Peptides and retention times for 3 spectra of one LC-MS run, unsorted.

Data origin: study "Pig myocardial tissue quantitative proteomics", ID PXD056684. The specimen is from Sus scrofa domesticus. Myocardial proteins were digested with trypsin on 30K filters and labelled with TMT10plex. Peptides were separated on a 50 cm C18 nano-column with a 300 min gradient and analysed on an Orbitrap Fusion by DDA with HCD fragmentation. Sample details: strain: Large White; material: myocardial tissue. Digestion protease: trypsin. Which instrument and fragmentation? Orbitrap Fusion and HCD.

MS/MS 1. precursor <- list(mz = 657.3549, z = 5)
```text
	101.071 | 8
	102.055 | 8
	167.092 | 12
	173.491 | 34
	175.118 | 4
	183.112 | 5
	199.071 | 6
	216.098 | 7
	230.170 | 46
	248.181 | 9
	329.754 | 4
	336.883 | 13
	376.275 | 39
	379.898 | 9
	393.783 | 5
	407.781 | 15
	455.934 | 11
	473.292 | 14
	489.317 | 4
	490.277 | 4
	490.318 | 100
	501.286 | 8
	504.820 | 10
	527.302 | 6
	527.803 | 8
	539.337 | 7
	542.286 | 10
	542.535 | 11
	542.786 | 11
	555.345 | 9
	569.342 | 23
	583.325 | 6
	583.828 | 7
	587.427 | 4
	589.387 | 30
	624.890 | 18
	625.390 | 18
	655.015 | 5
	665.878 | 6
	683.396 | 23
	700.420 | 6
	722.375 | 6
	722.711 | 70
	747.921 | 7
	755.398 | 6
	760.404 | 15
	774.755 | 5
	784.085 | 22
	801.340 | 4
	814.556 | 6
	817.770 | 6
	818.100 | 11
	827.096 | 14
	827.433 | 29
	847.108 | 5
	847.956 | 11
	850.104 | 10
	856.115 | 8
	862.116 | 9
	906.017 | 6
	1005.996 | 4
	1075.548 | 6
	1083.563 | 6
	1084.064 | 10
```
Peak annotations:
101.071  imm Q
102.055  imm E
216.098  int SQ
230.170  intact tag
336.883  b4+++
376.275  y1
379.898  b5+++
407.781  b3++
455.934  b7+++
473.292  y2-NH3
490.318  y2
504.820  b4++
569.342  b5++
587.427  b1
589.387  y3
683.396  b7++
700.420  y4-NH3
722.711  b14+++
747.921  b8++
760.404  b15+++
784.085  b16+++
814.556  b3
827.096  b17+++
827.433  b17+++ iso1
847.956  b10++
856.115  b18+++
1083.563  b14++
1084.064  b14++ iso1
Proposed peptide: [TMT6plex]-K[TMT6plex]VQH[Carbamidomethyl]ELDEAEERADIAESQVNK[TMT6plex], probability 90%
Eluted at 86.3 min

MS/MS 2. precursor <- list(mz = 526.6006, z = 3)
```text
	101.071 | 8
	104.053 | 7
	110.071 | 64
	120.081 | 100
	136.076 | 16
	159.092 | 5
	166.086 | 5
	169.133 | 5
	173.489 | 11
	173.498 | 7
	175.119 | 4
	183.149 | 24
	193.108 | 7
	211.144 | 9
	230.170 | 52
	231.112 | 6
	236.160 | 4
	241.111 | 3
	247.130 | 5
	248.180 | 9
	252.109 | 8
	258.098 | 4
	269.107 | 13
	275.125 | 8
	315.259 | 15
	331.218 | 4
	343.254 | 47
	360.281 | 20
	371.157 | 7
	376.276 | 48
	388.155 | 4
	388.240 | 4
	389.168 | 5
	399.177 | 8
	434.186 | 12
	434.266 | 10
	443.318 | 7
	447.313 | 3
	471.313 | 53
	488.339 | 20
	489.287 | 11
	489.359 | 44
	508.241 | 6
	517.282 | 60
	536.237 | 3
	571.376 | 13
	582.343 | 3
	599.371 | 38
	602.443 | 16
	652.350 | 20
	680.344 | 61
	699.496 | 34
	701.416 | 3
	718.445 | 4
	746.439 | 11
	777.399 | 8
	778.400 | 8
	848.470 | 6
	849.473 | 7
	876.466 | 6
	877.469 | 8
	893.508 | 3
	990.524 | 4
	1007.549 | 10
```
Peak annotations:
101.071  imm Q
104.053  imm M
110.071  imm H
120.081  imm F
166.086  y1
230.170  intact tag
315.259  a1
343.254  b1
389.168  int NHH
399.177  int FNH
434.186  y3
443.318  a2
471.313  b2
536.237  int FNHH
571.376  a3
582.343  b3-NH3
599.371  b3
718.445  a4
746.439  b4
893.508  b5
990.524  b6-NH3
1007.549  b6
Proposed peptide: [TMT6plex]-LQQFFNHHMF, probability 99%
Eluted at 138.3 min

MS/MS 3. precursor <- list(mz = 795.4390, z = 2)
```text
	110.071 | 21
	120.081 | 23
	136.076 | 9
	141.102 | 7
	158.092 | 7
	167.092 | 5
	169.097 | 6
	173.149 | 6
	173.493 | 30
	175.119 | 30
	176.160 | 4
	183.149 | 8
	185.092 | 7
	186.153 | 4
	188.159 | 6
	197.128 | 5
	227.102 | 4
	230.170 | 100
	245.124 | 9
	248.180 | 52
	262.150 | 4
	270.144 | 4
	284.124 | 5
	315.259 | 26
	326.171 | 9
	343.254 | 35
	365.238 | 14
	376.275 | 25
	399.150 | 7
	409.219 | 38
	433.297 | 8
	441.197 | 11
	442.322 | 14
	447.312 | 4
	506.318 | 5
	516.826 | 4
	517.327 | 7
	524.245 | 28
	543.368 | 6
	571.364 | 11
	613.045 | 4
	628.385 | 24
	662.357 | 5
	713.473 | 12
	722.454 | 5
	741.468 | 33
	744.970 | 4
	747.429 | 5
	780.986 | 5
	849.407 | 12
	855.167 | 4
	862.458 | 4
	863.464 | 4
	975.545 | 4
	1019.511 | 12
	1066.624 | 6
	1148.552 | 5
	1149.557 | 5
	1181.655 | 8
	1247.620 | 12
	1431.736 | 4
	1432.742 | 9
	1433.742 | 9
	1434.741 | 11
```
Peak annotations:
120.081  imm F
158.092  y1-NH3
175.119  y1
230.170  intact tag
245.124  y2-NH3
262.150  y2
315.259  a1
326.171  int PIN[Deamidated]
343.254  b1
409.219  y3
441.197  int PIN[Deamidated]D
442.322  b2
524.245  y4
543.368  a3
571.364  b3
628.385  b4
713.473  a5
741.468  b5
849.407  y7
1019.511  y9
1066.624  b8
1148.552  y10
1149.557  y10 iso1
1181.655  b9
1247.620  y11
Proposed peptide: [TMT6plex]-IVEGLPIN[Deamidated]DFSR, probability 98%
Eluted at 178.9 min